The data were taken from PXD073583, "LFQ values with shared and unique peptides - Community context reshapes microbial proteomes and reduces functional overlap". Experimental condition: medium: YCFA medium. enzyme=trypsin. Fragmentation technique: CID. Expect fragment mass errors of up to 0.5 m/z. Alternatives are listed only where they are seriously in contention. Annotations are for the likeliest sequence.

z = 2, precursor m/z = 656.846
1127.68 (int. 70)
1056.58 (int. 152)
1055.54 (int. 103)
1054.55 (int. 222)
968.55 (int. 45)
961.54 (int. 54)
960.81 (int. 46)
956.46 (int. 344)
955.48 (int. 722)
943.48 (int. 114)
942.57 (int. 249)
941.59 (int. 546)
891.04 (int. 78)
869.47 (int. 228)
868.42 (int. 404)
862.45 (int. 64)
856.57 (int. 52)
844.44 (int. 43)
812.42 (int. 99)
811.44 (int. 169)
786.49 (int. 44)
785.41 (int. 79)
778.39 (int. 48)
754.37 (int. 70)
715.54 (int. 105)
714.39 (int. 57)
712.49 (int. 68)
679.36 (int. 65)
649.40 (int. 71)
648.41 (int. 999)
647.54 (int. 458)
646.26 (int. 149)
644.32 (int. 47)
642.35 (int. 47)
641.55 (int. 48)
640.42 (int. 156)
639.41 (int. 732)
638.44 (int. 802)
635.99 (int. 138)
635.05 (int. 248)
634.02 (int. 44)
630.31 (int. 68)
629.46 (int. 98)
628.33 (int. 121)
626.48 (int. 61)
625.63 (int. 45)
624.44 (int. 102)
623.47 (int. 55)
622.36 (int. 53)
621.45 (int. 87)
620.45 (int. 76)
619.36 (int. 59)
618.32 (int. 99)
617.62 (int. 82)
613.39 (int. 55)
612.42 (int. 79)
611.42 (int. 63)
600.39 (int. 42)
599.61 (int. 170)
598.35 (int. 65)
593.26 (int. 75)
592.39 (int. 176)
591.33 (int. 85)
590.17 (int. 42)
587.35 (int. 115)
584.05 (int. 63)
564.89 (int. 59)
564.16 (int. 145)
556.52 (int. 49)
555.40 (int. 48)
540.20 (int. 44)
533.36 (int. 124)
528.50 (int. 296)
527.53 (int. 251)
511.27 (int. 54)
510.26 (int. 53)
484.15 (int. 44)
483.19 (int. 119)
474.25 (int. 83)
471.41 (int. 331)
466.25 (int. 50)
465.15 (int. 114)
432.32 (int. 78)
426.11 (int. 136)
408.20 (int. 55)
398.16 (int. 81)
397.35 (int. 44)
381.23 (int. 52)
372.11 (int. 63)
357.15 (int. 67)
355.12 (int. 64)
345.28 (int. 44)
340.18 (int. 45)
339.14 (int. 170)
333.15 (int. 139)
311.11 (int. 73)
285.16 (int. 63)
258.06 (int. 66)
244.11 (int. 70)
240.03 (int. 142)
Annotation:
b3-NH3 240.03
y3 345.28
b4-NH3 355.12
b4 372.11
y8++ 471.41
y4 474.25
y5 587.35
b6 598.35
precursor-H2O++ 647.54
y6 715.54
y7 844.44
y8 941.59
y8 isotope 942.57
b9 968.55
y9 1056.58
y10 1127.68
Candidate sequences:
1. NAADPEKLEAVR (confident)
Mods: none | Explained intensity: 19% | Bonds covered: 8 of 11 | Protein match: Radical SAM superfamily enzyme, MoaA/NifB/PqqE/SkfB family (SAMN02745229_00453, A0A1M5T0C9) | Protein's organism: Butyrivibrio fibrisolvens | Precursor neutral mass: 1311.677 Da | Order not fixed by the main ion series: N1-A2, A10-R12